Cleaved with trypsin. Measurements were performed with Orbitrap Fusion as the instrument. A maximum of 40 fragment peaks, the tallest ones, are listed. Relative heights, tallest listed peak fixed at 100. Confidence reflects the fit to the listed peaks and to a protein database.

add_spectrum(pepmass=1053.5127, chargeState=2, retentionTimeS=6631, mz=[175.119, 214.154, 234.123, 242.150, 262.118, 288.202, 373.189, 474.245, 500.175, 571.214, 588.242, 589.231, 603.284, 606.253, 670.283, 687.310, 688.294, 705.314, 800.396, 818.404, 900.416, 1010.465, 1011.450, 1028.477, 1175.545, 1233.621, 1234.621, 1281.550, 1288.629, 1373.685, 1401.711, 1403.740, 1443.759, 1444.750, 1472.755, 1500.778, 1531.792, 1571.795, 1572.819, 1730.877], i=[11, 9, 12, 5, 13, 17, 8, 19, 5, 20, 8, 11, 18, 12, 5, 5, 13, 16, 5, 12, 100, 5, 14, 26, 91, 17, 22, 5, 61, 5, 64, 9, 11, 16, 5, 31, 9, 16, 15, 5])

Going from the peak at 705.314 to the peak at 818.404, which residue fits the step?
The interval measures 113.090 and matches leucine or isoleucine (L/I), residue mass 113.084.

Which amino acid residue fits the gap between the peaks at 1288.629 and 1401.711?
The match is leucine or isoleucine (L/I): gap 113.082, residue mass 113.084.

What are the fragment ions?
175.119 = y1; 474.245 = y6; 603.284 = y7; 900.416 = y10; 1028.477 = y11; 1175.545 = y12; 1288.629 = y13; 1401.711 = y14; 1500.778 = y15; 262.118 = b2; 606.253 = b6; 705.314 = b7; 818.404 = b8; 1010.465 = y11-H2O; 1011.450 = y11-NH3; 588.242 = b6-H2O; 589.231 = b6-NH3; 687.310 = b7-H2O; 688.294 = b7-NH3; 800.396 = b8-H2O; 234.123 = a2; 373.189 = internal-FQP

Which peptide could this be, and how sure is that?
NFDGTAVLIFQPAEEGGAGGR (99%)

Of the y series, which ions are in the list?
y1, y6, y7, y10, y11, y12, y13, y14 and y15.